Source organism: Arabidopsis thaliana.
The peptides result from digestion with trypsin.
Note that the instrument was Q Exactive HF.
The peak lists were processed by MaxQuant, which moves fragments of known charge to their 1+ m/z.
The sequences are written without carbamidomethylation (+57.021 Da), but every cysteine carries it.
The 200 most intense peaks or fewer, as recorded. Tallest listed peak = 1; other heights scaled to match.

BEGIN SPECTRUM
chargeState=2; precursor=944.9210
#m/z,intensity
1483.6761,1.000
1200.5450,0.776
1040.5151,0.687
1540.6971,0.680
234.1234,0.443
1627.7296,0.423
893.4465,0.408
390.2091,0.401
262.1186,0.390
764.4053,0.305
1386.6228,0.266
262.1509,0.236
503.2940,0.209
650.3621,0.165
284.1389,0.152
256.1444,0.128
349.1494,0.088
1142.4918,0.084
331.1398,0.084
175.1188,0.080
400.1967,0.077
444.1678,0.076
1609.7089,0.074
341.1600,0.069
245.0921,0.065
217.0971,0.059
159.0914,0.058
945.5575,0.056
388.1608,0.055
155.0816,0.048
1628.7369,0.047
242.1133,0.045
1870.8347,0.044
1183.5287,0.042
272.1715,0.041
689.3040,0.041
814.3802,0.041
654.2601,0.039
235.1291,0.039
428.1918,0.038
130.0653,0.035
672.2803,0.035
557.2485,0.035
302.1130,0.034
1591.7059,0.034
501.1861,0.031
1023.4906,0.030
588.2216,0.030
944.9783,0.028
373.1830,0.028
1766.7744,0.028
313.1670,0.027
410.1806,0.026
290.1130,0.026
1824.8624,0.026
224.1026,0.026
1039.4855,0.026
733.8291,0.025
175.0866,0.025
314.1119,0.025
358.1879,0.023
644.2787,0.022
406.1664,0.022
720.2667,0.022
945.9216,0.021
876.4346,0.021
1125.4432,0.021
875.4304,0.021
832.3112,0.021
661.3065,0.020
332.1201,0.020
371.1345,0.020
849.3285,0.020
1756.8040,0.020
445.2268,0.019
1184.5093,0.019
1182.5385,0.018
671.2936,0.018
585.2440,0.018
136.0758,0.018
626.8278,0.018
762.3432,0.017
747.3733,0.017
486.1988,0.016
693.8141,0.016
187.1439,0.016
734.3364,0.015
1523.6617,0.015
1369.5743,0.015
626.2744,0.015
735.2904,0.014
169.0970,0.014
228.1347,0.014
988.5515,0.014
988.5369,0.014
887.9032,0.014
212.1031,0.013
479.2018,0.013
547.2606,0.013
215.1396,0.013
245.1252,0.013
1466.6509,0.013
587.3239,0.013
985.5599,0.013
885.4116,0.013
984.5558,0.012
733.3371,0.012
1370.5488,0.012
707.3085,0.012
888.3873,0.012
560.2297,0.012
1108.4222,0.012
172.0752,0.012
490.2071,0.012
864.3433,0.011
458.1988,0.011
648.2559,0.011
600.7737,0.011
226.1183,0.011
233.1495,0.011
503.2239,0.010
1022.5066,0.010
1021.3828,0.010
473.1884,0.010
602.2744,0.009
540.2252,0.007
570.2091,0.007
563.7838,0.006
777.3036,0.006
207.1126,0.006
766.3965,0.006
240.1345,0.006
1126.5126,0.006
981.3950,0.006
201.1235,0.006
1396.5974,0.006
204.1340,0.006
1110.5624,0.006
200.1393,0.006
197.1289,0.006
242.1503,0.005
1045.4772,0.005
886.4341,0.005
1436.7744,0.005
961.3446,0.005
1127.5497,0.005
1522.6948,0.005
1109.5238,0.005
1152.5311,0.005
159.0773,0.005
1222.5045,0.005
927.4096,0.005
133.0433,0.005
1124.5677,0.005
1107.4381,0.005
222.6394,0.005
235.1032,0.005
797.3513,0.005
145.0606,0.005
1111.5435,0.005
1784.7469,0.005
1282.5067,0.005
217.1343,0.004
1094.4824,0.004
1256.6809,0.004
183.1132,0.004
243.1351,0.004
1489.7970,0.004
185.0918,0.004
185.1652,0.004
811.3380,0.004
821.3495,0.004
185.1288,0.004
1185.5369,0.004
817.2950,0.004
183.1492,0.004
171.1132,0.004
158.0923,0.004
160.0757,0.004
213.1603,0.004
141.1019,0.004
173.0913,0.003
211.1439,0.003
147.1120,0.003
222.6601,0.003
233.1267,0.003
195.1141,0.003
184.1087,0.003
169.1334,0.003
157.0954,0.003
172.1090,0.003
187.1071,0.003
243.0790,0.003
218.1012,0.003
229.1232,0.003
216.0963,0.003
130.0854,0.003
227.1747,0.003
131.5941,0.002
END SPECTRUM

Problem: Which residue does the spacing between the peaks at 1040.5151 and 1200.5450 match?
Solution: Here the gap is 160.0299, a match for cysteine (C) with carbamidomethylation with its residue mass of 160.0306.

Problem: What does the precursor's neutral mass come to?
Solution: Result 1887.827 Da; calc: (m/z − 1.00728) × 2.

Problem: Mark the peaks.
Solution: 175.1188 [y1 +R] | 262.1509 [y2 +S] | 390.2091 [y3 +Q] | 503.2940 [y4 +I] | 650.3621 [y5 +F] | 764.4053 [y6 +N] | 893.4465 [y7 +E] | 1040.5151 [y8 +F] | 1200.5450 [y9 +C] | 600.7737 [y9++] | 1386.6228 [y10 +W] | 693.8141 [y10++] | 1483.6761 [y11 +P] | 1540.6971 [y12 +G] | 887.9032 [y14++ +FS] | 262.1186 [b2 +NF] | 349.1494 [b3 +S] | 503.2239 [b5 +GP] | 689.3040 [b6 +W] | 849.3285 [b7 +C] | 1125.4432 [b9 +FE] | 158.0923 [y1-NH3] | 245.1252 [y2-NH3] | 373.1830 [y3-NH3] | 747.3733 [y6-NH3] | 875.4304 [y7-H2O] | 1022.5066 [y8-H2O] | 1023.4906 [y8-NH3] | 1182.5385 [y9-H2O] | 1183.5287 [y9-NH3] | 1466.6509 [y11-NH3] | 733.3371 [y11-H2O++] | 733.8291 [y11-NH3++] | 1522.6948 [y12-H2O] | 1523.6617 [y12-NH3] | 762.3432 [y12-NH3++] | 245.0921 [b2-NH3] | 331.1398 [b3-H2O] | 332.1201 [b3-NH3] | 388.1608 [b4-H2O] | 486.1988 [b5-NH3] | 671.2936 [b6-H2O] | 672.2803 [b6-NH3] | 832.3112 [b7-NH3] | 1107.4381 [b9-H2O] | 1108.4222 [b9-NH3] | 234.1234 [a2] | 661.3065 [a6] | 145.0606 [internal SG] | 155.0816 [internal GP] | 216.0963 [internal QS] | 224.1026 [internal SGP-H2O] | 242.1133 [internal SGP] | 242.1503 [internal IQ] | 256.1444 [internal PW-CO] | 284.1389 [internal PW] | 341.1600 [internal GPW] | 428.1918 [internal SGPW] | 444.1678 [internal PWC] | 133.0433 [imm. C(cam)] | 159.0914 [imm. W] | 235.1291 [a2 iso1] | 734.3364 [y11-NH3++ iso1] | 876.4346 [y7-H2O iso1]

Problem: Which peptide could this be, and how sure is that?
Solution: NFSGPWCFENFIQSR (secure, 99%)

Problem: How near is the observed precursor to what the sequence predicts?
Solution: With a calculated m/z of 944.9254, the error comes to -4.7 ppm.

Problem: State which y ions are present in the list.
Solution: y1, y2, y3, y4, y5, y6, y7, y8, y9, y10, y11, y12 and y14.

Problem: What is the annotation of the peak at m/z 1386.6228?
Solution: The ion y10 gives the peak at m/z 1386.6228; it corresponds to the last 10 residues (WCFENFIQSR), charge 1+.

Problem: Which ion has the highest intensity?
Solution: m/z 1483.6761 is identified as y11, representing the last 11 residues (PWCFENFIQSR), charge 1+.